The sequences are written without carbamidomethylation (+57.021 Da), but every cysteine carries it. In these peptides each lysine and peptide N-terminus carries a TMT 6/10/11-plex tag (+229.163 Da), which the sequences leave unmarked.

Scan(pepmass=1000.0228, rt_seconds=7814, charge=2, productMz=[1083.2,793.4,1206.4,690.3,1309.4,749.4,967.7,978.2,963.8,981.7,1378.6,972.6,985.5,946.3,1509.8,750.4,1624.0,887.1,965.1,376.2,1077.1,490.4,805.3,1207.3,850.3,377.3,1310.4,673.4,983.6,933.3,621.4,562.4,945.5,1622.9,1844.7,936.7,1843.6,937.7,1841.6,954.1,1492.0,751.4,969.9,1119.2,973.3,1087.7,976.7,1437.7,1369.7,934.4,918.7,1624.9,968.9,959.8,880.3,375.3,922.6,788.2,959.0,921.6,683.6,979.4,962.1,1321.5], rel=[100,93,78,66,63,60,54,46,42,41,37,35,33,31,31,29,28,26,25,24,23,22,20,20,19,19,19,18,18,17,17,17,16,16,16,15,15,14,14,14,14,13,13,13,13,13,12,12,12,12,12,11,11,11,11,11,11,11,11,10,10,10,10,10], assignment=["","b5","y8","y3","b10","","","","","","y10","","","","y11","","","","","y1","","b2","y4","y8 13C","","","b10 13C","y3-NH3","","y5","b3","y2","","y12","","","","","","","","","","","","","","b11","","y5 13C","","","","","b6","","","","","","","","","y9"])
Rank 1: FIMGDSSVQDQWK
Reliability: 0.99
Chemical formula: C84[13C]8H141N19[15N]2O26S
Mass error: +1.2 ppm
Matched intensity: 38%
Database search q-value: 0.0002
Species: Homo sapiens
Order not shown by the fragments: S7-V8

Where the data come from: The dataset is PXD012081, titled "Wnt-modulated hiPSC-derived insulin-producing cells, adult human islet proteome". This sample is of Homo sapiens origin. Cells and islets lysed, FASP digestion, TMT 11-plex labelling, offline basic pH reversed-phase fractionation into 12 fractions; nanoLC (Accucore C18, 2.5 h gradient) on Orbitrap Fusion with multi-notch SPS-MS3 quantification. Recorded for this sample: run type: fraction series; material: hiPSC-derived pancreatic endocrine cells and adult pancreatic islets (mixed in TMT pool); extract: basic pH reversed-phase peptide fraction. The digesting enzyme was trypsin. Measured on Orbitrap Fusion (CID). Fragment tolerance: 0.5 m/z.